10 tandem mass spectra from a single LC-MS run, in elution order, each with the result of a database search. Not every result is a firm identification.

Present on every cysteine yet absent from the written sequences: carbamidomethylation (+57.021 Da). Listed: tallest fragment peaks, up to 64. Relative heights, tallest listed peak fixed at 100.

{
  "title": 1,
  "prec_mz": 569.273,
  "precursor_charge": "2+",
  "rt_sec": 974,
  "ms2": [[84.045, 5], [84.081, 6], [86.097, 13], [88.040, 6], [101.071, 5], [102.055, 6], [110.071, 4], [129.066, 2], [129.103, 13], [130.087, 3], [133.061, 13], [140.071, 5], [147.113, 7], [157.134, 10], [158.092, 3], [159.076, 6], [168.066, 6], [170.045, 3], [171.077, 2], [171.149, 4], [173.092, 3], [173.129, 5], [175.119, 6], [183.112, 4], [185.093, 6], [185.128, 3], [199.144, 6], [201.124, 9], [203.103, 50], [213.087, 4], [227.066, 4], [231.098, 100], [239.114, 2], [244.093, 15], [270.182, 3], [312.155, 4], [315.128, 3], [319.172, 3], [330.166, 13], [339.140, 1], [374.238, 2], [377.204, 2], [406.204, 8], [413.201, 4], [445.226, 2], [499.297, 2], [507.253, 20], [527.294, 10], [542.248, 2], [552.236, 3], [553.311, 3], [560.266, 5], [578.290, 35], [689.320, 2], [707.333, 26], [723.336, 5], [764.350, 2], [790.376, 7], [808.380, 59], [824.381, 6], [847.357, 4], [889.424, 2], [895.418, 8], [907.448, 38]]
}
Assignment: TEVTEATSSGR
Reliability: 0.99
Alternatives: none in contention
What each peak is: 175.12: y1 +R, 319.17: y3 +SG, 406.20: y4 +S, 507.25: y5 +T, 578.29: y6 +A, 707.33: y7 +E, 808.38: y8 +T, 907.45: y9 +V, 231.10: b2 +TE, 330.17: b3 +V, 158.09: y1-NH3, 689.32: y7-H2O, 790.38: y8-H2O, 445.23: y9-H2O++, 213.09: b2-H2O, 312.16: b3-H2O, 413.20: b4-H2O, 542.25: b5-H2O, 203.10: a2, 173.09: int AT, 173.13: int VT-CO, 183.11: int VT-H2O, 201.12: int VT, 84.05: immonium E-H2O, 102.06: immonium E

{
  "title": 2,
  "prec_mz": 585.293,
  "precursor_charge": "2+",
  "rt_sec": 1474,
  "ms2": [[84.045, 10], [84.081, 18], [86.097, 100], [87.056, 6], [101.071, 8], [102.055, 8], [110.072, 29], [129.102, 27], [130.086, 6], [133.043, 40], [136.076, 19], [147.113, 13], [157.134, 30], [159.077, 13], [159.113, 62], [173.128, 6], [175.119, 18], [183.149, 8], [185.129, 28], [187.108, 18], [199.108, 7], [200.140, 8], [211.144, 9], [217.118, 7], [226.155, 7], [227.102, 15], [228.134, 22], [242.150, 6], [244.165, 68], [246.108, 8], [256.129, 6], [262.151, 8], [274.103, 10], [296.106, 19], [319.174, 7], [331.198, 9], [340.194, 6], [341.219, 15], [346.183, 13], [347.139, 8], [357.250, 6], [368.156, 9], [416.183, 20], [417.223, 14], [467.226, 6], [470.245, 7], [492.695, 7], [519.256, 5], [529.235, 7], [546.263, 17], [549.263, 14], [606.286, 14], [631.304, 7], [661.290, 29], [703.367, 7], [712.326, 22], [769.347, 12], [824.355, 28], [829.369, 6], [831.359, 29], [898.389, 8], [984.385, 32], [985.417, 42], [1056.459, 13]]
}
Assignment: (+42.01)-STHVVDASPSK
Reliability: 0.80
Alternatives: (+42.01)-STHVVDASSPK, probability 0.05
What each peak is for the first candidate: 147.11: y1 +K, 331.20: y3 +PS, 703.37: y7, 470.25: y9++ +HV, 368.16: b3 +(+42.01)-STH, 467.23: b4 +V, 129.10: y1-H2O, 130.09: y1-NH3, 217.12: y2-NH3, 102.06: a1, 84.08: immonium K-NH3, 110.07: immonium H
Looks chimeric with: SVCYDEAGNR (2+, m/z 585.75): 175.12: y1, 187.11: b2, 346.18: y3, 347.14: b3, 417.22: y4, 546.26: y5, 661.29: y6, 824.36: y7, 984.39: y8

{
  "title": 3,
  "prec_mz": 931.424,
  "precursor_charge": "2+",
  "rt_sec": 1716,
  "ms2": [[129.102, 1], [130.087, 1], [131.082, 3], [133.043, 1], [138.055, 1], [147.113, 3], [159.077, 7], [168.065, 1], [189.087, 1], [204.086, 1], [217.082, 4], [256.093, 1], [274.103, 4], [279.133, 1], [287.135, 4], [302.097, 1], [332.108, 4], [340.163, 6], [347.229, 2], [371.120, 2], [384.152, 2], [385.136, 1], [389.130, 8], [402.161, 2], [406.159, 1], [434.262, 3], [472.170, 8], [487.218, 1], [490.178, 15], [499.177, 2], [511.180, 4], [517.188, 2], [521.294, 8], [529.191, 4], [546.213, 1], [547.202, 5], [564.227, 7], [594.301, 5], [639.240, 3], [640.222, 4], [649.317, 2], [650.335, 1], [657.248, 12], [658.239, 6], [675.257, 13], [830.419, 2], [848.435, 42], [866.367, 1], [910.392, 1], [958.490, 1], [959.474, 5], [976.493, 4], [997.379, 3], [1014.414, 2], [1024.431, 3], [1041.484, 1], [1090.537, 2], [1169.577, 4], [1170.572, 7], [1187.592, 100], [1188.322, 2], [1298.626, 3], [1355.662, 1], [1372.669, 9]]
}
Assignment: SADDTGQPNQPTESSSIK
Reliability: 0.99
Alternatives: none in contention
What each peak is: 147.11: y1 +K, 347.23: y3 +SI, 434.26: y4 +S, 521.29: y5 +S, 650.34: y6 +E, 848.44: y8 +PT, 976.49: y9 +Q, 1090.54: y10 +N, 1187.59: y11 +P, 594.30: y11++, 1372.67: y13 +GQ, 159.08: b2 +SA, 274.10: b3 +D, 389.13: b4 +D, 490.18: b5 +T, 547.20: b6 +G, 675.26: b7 +Q, 1014.41: b10 +PNQ, 129.10: y1-H2O, 130.09: y1-NH3, 830.42: y8-H2O, 958.49: y9-H2O, 959.47: y9-NH3, 1169.58: y11-H2O, 1170.57: y11-NH3, 1298.63: y12-NH3, 649.32: y12-H2O++, 256.09: b3-H2O, 371.12: b4-H2O, 472.17: b5-H2O, 529.19: b6-H2O, 657.25: b7-H2O, 997.38: b10-NH3, 131.08: a2, 189.09: int DT-CO, 217.08: int DT, 287.14: int TGQ, 302.10: int ADD, 332.11: int DDT, 340.16: int QPN, 402.16: int DTGQ

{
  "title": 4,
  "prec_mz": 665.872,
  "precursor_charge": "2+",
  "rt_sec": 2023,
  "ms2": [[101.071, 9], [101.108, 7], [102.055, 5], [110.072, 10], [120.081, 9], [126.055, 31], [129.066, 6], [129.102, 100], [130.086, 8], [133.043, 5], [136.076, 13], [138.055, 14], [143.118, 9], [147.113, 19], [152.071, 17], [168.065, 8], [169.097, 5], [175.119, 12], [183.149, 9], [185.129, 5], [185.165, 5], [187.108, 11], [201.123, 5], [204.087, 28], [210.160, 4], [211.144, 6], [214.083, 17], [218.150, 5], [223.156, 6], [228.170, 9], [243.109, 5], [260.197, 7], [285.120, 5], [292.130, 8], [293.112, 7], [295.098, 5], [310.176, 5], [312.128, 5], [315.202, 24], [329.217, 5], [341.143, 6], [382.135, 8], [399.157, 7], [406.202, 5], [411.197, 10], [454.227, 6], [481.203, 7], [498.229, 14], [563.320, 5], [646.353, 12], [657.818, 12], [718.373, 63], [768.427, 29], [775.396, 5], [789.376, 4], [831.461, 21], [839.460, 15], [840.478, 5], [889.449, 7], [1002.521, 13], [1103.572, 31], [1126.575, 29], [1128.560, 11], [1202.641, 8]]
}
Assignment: KVTYAPENLPAK
Reliability: 0.99
Alternatives: none in contention
What each peak is: 147.11: y1 +K, 218.15: y2 +A, 315.20: y3 +P, 768.43: y7, 839.46: y8 +A, 1002.52: y9 +Y, 1103.57: y10 +T, 1202.64: y11 +V, 228.17: b2 +KV, 329.22: b3 +T, 563.32: b5 +YA, 129.10: y1-H2O, 130.09: y1-NH3, 201.12: y2-NH3, 210.16: b2-H2O, 211.14: b2-NH3, 101.11: a1, 341.14: int PEN, 454.23: int PENL, 102.06: immonium E, 136.08: immonium Y

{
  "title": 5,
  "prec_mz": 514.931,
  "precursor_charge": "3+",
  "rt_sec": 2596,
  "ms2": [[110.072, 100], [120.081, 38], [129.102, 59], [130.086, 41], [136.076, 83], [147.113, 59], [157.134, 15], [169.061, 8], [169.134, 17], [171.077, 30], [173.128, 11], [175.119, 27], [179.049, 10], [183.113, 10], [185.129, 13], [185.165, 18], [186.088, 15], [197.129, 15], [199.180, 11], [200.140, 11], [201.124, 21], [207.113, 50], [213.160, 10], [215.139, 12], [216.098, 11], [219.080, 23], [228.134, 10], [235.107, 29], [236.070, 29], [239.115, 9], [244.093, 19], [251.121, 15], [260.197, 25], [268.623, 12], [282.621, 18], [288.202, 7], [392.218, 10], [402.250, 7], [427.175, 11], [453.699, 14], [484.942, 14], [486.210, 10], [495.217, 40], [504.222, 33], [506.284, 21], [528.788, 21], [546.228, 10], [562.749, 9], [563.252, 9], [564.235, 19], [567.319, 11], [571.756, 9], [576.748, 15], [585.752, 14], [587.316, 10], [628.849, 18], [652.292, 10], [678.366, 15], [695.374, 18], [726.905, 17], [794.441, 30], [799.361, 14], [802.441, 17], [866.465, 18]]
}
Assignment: HTMGHLNDTYILK
Reliability: 0.99
Alternatives: none in contention
What each peak is: 147.11: y1 +K, 260.20: y2 +L, 866.47: y7, 587.32: y10++ +GHL, 239.12: b2 +HT, 427.18: b4 +MG, 564.24: b5 +H, 282.62: b5++, 453.70: b8++ +LND, 504.22: b9++ +T, 585.75: b10++ +Y, 129.10: y1-H2O, 130.09: y1-NH3, 546.23: b5-H2O, 495.22: b9-H2O++, 576.75: b10-H2O++, 110.07: immonium H, 136.08: immonium Y

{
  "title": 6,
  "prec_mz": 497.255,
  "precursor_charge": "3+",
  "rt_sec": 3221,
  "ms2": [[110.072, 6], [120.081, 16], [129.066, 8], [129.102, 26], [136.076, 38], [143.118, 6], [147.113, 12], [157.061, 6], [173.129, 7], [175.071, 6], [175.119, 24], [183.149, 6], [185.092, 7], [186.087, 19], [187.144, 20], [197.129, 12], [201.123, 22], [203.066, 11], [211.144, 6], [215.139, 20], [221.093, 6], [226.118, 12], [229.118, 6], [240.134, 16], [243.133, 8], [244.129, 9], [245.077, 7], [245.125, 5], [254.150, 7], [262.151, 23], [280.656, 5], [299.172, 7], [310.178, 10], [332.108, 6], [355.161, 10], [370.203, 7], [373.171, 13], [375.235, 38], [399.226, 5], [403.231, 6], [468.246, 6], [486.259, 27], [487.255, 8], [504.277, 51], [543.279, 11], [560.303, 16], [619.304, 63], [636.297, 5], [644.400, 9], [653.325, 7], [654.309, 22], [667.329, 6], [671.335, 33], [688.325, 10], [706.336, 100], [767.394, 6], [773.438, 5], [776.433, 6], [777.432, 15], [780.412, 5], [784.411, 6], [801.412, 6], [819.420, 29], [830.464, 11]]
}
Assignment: DKEIGQLSDELSR
Reliability: 0.99
Alternatives: none in contention
What each peak is: 175.12: y1 +R, 262.15: y2 +S, 375.24: y3 +L, 504.28: y4 +E, 619.30: y5 +D, 706.34: y6 +S, 819.42: y7 +L, 244.13: b2 +DK, 373.17: b3 +E, 486.26: b4 +I, 543.28: b5 +G, 671.34: b6 +Q, 245.13: y2-NH3, 487.26: y4-NH3, 688.33: y6-H2O, 801.41: y7-H2O, 226.12: b2-H2O, 355.16: b3-H2O, 468.25: b4-H2O, 653.33: b6-H2O, 654.31: b6-NH3, 767.39: b7-NH3, 173.13: int LS-CO, 175.07: int SD-CO, 186.09: int GQ, 201.12: int LS, 203.07: int SD, 215.14: int EI-CO, 243.13: int EI, 245.08: int DE, 299.17: int IGQ, 332.11: int SDE

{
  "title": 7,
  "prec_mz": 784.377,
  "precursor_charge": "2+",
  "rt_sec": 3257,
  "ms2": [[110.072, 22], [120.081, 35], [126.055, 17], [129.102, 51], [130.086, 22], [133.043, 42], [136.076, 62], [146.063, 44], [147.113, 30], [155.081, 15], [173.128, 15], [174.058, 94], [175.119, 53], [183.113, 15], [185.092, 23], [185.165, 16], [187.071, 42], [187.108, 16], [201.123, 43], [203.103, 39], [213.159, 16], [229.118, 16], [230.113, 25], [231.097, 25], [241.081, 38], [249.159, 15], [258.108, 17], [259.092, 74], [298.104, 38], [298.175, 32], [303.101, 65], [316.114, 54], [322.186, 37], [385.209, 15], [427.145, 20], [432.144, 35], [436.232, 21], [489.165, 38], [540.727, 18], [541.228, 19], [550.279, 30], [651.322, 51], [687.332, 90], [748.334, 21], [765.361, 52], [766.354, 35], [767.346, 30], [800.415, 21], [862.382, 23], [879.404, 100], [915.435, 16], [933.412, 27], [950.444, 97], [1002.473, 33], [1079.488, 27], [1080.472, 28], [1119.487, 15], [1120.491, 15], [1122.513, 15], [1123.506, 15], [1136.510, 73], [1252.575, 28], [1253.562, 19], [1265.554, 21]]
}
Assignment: TTISYSDIPEENAK
Reliability: 0.99
Alternatives: none in contention
What each peak is: 147.11: y1 +K, 687.33: y6, 800.42: y7 +I, 915.44: y8 +D, 1002.47: y9 +S, 1252.58: y11 +SY, 203.10: b2 +TT, 129.10: y1-H2O, 130.09: y1-NH3, 201.12: y2-NH3, 185.09: b2-H2O, 298.18: b3-H2O, 385.21: b4-H2O, 541.23: int PEENA, 136.08: immonium Y

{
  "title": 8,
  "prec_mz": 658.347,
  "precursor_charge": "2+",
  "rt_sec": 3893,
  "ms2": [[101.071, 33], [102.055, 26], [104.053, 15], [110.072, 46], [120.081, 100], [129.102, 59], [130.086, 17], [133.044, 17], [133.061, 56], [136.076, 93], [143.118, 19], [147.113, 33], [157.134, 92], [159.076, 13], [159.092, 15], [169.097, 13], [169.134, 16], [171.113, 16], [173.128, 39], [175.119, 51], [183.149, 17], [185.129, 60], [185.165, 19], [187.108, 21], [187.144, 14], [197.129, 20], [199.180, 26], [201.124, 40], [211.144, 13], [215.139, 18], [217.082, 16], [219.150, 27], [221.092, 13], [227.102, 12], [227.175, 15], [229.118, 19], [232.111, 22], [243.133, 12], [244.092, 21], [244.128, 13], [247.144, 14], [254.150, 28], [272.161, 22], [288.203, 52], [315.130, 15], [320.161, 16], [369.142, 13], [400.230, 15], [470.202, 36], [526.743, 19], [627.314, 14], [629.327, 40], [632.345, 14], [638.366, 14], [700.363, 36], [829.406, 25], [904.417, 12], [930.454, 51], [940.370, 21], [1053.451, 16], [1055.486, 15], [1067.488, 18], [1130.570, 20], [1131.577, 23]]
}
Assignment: AIEQELESQIR
Reliability: 0.90
Alternatives: none in contention
What each peak is: 175.12: y1 +R, 288.20: y2 +I, 185.13: b2 +AI, 157.13: a2, 101.07: immonium Q, 102.06: immonium E

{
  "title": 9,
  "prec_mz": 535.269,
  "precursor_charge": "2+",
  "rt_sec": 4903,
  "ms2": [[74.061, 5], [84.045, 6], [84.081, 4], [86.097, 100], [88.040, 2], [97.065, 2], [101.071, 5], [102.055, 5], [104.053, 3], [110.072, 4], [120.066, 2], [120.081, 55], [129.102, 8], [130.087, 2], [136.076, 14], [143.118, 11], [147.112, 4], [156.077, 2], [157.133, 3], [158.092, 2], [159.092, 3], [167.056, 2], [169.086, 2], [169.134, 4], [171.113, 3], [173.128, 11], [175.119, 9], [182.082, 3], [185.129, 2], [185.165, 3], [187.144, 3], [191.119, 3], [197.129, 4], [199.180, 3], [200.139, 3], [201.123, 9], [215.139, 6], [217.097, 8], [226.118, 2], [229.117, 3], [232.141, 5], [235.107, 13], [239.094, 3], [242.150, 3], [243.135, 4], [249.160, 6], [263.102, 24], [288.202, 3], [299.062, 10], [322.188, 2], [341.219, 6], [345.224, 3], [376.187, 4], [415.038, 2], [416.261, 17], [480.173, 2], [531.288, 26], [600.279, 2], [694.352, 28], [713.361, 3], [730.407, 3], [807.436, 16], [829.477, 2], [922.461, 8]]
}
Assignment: FDLYDAIGR
Reliability: 0.99
Alternatives: none in contention
What each peak is: 175.12: y1 +R, 232.14: y2 +G, 345.22: y3 +I, 416.26: y4 +A, 531.29: y5 +D, 694.35: y6 +Y, 807.44: y7 +L, 922.46: y8 +D, 263.10: b2 +FD, 376.19: b3 +L, 158.09: y1-NH3, 235.11: a2, 143.12: int IG-CO, 157.13: int AI-CO, 171.11: int IG, 185.13: int AI, 201.12: int DL-CO, 229.12: int DL, 242.15: int AIG, 86.10: immonium L/I, 88.04: immonium D, 120.08: immonium F, 136.08: immonium Y

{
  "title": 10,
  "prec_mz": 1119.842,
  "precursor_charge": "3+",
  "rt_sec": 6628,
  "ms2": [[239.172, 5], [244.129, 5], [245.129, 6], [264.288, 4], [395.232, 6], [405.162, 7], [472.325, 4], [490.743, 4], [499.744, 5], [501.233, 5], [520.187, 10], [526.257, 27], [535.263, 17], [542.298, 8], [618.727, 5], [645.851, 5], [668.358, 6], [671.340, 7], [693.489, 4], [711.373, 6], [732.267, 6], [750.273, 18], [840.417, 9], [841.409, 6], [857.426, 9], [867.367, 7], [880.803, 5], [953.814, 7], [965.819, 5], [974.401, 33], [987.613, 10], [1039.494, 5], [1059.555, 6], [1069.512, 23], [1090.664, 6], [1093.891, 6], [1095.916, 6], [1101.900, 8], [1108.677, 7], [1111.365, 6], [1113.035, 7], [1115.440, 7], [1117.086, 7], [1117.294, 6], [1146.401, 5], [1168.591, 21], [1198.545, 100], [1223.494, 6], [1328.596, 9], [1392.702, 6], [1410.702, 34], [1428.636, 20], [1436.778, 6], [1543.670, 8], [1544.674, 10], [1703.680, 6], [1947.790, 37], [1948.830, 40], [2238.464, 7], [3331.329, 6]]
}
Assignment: AADKDPLEGTAVLEPFCDTEPEDWEFTFK
Reliability: 0.99
Alternatives: none in contention
What each peak is: 395.23: y3 +TFK, 542.30: y4 +F, 671.34: y5 +E, 857.43: y6 +W, 1198.55: y9 +PED, 1428.64: y11 +TE, 1543.67: y12 +D, 1703.68: y13 +C, 1947.79: y15 +PF, 974.40: y15++, 501.23: b5, 711.37: b7 +PL, 840.42: b8 +E, 499.74: b10++ +GT, 1069.51: b11 +A, 535.26: b11++, 1168.59: b12 +V, 1410.70: b14 +LE, 490.74: b10-H2O++, 526.26: b11-H2O++, 1392.70: b14-H2O, 244.13: int DK, 245.13: int PF, 405.16: int PFC, 520.19: int PFCD, 750.27: int PFCDTE, 1544.67: y12 13C

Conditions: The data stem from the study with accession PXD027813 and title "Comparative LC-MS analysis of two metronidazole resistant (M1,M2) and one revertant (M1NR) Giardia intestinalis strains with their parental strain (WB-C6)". Species of origin: Giardia lamblia ATCC 50803. Experimental condition: material: trophozoite cells; medium: TYI-S-33; strain: WB-C6; genotype: parental, metronidazole sensitive. Digestion: trypsin. Mass spectrometer: Q Exactive Plus. Fragmentation method: HCD.